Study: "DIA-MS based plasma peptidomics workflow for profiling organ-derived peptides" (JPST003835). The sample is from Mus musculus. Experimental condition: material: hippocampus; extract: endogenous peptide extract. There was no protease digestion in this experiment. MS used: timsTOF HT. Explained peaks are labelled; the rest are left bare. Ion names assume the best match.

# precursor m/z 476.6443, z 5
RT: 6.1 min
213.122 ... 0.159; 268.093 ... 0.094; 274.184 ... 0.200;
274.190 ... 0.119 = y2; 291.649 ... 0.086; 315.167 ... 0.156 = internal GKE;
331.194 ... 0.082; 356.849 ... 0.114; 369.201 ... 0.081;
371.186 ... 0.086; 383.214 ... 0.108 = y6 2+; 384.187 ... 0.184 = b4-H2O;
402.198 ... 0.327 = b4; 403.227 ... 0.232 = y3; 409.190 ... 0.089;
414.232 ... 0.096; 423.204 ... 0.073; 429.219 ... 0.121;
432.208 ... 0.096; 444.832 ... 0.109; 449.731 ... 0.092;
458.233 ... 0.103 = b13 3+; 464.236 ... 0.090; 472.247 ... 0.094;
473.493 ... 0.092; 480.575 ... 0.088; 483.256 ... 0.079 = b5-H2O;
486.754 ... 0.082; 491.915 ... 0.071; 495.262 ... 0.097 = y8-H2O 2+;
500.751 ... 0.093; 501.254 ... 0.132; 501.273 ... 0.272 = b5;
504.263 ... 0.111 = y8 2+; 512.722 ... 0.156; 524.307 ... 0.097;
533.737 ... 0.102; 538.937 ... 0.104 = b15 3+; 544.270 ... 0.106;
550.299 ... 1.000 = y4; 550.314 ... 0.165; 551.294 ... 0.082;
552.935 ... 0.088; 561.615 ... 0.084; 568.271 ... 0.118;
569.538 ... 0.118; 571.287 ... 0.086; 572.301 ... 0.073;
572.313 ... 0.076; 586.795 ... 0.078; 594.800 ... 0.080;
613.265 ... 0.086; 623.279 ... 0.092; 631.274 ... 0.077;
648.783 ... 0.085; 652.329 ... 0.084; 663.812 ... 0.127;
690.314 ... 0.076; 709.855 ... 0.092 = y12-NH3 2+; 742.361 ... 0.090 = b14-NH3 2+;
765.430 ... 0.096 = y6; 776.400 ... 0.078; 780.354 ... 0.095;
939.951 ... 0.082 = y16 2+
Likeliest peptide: SGKEVKGEEKGENQNSKFEVR (prob. 90%)
Modifications: none; Molecular formula: C99H163N31O37; Bonds covered: 7 of 20; Source protein: Secretogranin-1 (Chgb, P16014); Protein's organism: Mus musculus; Measured neutral mass: 2378.185 Da; Residues the ladder does not order: S1-E4, K6-N13, Q14-N15, S16-K17, V20-R21